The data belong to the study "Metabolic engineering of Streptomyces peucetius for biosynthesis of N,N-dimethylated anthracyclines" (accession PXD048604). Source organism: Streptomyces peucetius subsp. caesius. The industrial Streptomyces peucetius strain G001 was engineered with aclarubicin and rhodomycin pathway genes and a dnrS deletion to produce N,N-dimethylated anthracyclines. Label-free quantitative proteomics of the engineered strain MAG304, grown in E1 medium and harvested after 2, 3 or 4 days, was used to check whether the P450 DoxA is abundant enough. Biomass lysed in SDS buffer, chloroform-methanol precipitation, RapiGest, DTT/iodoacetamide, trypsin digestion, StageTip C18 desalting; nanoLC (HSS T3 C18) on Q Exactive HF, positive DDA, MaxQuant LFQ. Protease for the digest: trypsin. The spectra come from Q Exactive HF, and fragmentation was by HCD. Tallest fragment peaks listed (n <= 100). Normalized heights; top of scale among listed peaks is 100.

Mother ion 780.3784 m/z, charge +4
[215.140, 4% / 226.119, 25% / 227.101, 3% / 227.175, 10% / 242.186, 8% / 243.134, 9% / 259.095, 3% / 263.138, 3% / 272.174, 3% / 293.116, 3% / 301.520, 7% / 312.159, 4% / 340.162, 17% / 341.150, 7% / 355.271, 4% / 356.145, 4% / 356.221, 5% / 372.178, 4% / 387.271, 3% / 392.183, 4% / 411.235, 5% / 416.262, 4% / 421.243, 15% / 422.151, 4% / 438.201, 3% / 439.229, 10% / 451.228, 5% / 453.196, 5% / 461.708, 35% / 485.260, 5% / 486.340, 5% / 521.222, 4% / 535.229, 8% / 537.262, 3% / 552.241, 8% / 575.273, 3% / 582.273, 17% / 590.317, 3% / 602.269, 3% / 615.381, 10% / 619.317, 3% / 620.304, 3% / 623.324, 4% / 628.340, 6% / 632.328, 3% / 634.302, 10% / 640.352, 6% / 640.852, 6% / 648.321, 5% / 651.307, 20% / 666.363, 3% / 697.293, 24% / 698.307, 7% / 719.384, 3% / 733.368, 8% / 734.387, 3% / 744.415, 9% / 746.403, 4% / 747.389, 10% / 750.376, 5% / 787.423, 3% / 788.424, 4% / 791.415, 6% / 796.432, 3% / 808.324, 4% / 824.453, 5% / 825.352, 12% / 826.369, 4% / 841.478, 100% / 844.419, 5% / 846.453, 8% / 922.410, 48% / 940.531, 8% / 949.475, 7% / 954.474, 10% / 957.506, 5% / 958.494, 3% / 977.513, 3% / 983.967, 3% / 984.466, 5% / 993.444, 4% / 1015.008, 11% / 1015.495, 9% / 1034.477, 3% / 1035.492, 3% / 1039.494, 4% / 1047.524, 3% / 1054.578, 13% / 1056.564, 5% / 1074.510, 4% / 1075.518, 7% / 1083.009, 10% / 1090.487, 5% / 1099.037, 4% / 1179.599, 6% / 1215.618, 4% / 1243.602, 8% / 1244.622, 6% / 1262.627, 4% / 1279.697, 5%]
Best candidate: LKIEFC(cam)YPTEVTRPYMPAPQDMFER
Est. probability: 0.99
Chemical formula: C141H212N34O40S3
Calculated mass: 3117.4762 Da
Share of listed intensity explained: 33%
Bonds covered: 14 of 24
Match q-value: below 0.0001
Source protein: ABC transporter substrate-binding protein (OGH68_25845, A0ABY6IC16)
Residues: 395-419
Organism: Streptomyces peucetius
Residues whose order the peaks leave open: L1-K2, E4-C6, E10-Y15, F23-R25
Matched peaks: 226.119 y3++, 242.186 b2, 355.271 b3, 451.228 y3, 453.196 y7-NH3++, 461.708 y7++, 582.273 y4, 602.269 y10-H2O++, 697.293 y5, 791.415 b6, 808.324 y6-NH3, 825.352 y6, 922.410 y7, 949.475 b15++, 954.474 b7, 983.967 y16++, 984.466 y16++ isotope, 993.444 y8, 1015.008 b16++, 1034.477 y17++, 1074.510 y18-NH3++, 1083.009 y18++, 1090.487 y9, 1099.037 b18++